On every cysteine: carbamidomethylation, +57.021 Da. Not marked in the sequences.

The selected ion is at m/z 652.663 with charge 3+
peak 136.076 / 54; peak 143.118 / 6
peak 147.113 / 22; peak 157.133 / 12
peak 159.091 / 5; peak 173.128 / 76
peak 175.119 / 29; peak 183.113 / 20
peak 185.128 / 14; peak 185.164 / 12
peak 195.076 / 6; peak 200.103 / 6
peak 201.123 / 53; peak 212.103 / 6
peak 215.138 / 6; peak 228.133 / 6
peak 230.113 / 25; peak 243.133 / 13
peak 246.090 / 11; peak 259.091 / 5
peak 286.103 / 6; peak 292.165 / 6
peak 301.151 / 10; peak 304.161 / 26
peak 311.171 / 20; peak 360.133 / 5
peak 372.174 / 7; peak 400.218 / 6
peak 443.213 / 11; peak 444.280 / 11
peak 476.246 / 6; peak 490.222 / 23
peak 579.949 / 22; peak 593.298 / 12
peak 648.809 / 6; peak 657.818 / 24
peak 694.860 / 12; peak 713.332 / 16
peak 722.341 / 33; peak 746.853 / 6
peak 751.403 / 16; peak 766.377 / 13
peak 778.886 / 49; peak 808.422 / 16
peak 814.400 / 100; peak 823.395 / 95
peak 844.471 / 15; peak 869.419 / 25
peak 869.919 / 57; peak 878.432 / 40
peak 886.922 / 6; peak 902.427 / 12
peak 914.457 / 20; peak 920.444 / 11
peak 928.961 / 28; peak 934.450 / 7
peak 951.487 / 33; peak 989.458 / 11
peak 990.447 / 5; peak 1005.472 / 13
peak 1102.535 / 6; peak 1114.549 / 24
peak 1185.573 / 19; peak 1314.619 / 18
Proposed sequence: VTQALEEAYKGLYGEER
P(correct): 0.99
Formula: C86H134N22O30
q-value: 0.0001
Residues the ladder does not order: L12-Y13, G14-E15
Peak labels: 136.08 (Y immonium), 157.13 (internal AL-CO), 173.13 (a2), 175.12 (y1), 183.11 (b2-H2O), 185.13 (internal AL), 200.10 (internal QA), 201.12 (b2), 212.10 (internal TQ-H2O), 215.14 (internal LE-CO), 230.11 (internal TQ), 243.13 (internal LE), 259.09 (internal EE), 292.17 (internal YK), 301.15 (internal TQA), 304.16 (y2), 311.17 (b3-H2O), 372.17 (internal LEE), 400.22 (b4), 443.21 (internal ALEE), 476.25 (y8^2), 490.22 (y4), 593.30 (y10^2), 648.81 (y11-H2O^2), 657.82 (y11^2), 713.33 (y12-H2O^2), 722.34 (y12^2), 766.38 (y6), 778.89 (y13^2), 814.40 (y14^2), 823.40 (y7), 869.42 (y15-H2O^2), 869.92 (y15-NH3^2), 878.43 (y15^2), 920.44 (y16-NH3^2), 928.96 (y16^2), 934.45 (y8-NH3), 951.49 (y8), 1005.47 (b9), 1114.55 (y9), 1185.57 (y10), 1314.62 (y11)

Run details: Digestion: trypsin.